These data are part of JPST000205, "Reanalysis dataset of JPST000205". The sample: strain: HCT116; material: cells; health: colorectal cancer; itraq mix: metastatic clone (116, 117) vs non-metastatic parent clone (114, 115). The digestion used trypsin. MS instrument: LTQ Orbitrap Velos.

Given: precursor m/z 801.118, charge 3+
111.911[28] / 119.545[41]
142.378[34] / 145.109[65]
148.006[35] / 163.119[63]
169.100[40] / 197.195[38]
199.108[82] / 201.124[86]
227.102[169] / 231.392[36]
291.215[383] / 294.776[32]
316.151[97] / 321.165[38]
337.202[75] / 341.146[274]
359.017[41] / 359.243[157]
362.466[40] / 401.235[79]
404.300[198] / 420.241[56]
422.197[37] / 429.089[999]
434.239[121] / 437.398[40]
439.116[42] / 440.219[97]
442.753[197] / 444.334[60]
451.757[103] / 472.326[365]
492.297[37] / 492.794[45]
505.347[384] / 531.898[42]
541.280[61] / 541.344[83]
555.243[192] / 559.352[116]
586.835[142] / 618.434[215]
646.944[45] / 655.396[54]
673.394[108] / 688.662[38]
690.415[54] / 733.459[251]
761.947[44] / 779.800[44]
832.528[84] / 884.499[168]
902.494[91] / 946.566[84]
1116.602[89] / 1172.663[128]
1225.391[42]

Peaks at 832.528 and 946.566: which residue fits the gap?
The spacing of 114.038 matches asparagine (N), whose residue mass is 114.043.

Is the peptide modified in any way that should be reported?
Yes, report an iTRAQ 4-plex tag on the N-terminus and an iTRAQ 4-plex tag on K19.

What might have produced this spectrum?
(+144.10)-TILSNQTVDIPENVDITLK(+144.10)
Match confidence: 99%
Could also be: none

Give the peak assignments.
145.109: whole tag, 199.108: int. PE-28, 201.124: int. LS, 227.102: int. PE, 291.215: y1, 316.151: int. TVD, 341.146: int. PEN, 359.243: b2, 404.300: y2, 444.334: a3, 472.326: b3, 505.347: y3, 541.344: b4-18, 555.243: int. PENVD, 559.352: b4, 586.835: y9^2, 618.434: y4, 655.396: b5-18, 673.394: b5, 733.459: y5, 832.528: y6, 884.499: b7-18, 946.566: y7, 1116.602: b9, 1172.663: y9

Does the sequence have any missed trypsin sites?
No.

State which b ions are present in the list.
b2, b3, b4, b5 and b9.

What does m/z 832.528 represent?
m/z 832.528 represents y6, namely the last 6 residues (VDITLK), charge 1+.